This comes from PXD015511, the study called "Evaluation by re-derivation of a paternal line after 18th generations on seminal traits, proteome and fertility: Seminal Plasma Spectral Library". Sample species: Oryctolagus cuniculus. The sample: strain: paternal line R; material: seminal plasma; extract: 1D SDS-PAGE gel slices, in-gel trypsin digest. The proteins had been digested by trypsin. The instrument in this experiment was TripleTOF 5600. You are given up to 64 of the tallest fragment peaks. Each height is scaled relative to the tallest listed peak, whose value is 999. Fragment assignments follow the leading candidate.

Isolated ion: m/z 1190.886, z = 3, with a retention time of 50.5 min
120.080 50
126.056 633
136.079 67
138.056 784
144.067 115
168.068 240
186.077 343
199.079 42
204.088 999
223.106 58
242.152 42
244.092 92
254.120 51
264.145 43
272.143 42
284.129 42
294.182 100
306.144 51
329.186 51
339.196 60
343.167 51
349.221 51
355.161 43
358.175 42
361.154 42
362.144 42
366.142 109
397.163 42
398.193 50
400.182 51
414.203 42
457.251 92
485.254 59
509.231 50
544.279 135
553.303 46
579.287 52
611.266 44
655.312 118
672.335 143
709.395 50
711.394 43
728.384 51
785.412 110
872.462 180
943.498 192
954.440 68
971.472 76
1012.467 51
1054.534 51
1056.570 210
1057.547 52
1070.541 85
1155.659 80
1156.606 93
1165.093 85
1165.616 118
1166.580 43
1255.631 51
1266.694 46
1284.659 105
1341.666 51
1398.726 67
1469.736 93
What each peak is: -
Peptide: no peptide assigned
Observed mass: 3569.636 Da